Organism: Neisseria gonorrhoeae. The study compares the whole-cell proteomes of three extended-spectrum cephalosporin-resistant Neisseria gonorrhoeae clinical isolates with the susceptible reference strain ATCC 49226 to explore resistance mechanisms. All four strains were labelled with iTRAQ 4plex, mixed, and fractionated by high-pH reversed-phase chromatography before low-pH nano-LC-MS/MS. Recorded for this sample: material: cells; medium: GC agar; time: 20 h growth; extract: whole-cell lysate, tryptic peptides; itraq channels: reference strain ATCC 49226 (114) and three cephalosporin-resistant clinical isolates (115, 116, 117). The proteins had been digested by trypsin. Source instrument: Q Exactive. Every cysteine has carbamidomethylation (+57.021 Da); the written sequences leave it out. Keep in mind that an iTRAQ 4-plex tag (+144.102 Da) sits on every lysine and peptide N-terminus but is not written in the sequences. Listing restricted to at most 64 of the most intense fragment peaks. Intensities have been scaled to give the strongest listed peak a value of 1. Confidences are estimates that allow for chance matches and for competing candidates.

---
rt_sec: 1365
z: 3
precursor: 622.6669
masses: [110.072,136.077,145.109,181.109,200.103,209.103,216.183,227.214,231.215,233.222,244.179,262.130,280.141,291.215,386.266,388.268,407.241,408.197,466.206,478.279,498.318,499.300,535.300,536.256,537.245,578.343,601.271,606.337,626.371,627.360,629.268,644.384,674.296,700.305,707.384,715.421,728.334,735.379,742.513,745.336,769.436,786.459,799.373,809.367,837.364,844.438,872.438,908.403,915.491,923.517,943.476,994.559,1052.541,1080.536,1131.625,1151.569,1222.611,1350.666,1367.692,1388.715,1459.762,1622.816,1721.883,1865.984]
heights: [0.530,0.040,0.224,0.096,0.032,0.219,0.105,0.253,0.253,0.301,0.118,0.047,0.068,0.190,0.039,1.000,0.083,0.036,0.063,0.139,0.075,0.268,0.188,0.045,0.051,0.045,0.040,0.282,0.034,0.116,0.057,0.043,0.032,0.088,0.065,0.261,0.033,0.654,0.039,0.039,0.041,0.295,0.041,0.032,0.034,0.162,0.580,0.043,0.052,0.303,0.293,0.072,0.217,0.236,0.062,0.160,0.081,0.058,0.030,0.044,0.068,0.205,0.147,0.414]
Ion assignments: 291.215 y1 +K | 388.268 y2 +P | 644.384 y4 +QQ | 715.421 y5 +A | 786.459 y6 +A | 923.517 y7 +H | 994.559 y8 +A | 1388.715 y12 | 1459.762 y13 +A | 1622.816 y14 +Y | 244.179 b1 +V | 407.241 b2 +Y | 478.279 b3 +A | 535.300 b4 +G | 606.337 b5 +A | 735.379 b6 +E | 872.438 b7 +H | 943.476 b8 +A | 1080.536 b9 +H | 1151.569 b10 +A | 1222.611 b11 +A | 1350.666 b12 +Q | 498.318 y3-H2O | 499.300 y3-NH3 | 626.371 y4-H2O | 627.360 y4-NH3 | 769.436 y6-NH3 | 216.183 a1 | 578.343 a5 | 707.384 a6 | 844.438 a7 | 1052.541 a9 | 1865.984 parent | 181.109 internal-HA-CO | 200.103 internal-AQ | 209.103 internal-HA | 280.141 internal-AHA | 408.197 internal-HAAQ | 110.072 imm(H) | 136.077 imm(Y) | 145.109 tag ion
Shortlist: {"VYAGAEHAHAAQQPK": "99%"}
Chemical formula: C77[13C]6H128N24[15N]2O23
Error: +0.1 ppm
Intensity explained: 82%
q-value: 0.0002
Source protein: Large ribosomal subunit protein uL13 (rplM, Q5F5A5)
Protein positions: 124-138